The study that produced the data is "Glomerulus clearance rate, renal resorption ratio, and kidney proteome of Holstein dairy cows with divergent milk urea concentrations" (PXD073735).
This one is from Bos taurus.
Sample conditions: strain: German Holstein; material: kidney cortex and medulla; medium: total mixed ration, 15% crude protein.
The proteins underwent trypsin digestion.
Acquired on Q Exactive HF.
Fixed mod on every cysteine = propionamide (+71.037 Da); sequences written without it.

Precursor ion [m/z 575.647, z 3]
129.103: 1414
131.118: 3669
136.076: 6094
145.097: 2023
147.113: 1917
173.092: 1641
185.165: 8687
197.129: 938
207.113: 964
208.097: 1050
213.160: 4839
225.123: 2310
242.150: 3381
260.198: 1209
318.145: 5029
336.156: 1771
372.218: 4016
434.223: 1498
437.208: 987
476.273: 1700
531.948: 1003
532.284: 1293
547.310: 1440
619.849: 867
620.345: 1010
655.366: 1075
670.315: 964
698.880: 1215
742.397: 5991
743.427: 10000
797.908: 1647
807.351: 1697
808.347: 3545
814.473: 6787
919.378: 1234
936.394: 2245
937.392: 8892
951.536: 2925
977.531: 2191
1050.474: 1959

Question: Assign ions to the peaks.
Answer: {"y1": 147.11, "y2": 260.20, "y7": 814.47, "y8": 951.54, "y8^2": 476.27, "y11^2": 619.85, "y12^2": 655.37, "y13^2": 698.88, "y14^2": 742.40, "b2": 242.15, "y1-H2O": 129.10, "y15-NH3^2": 797.91, "b2-NH3": 225.12, "b11-H2O^2": 532.28, "y11^2 M+1": 620.35}

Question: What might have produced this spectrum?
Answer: LQSSASSIHGLQQQLK
Conf.: 99%

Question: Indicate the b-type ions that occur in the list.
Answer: b2.

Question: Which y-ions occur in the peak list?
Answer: y1, y2, y7, y8, y11, y12, y13 and y14.

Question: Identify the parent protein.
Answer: UEV and lactate/malate dehyrogenase domains (UEVLD, A0A3Q1MK61), residues 464 to 479.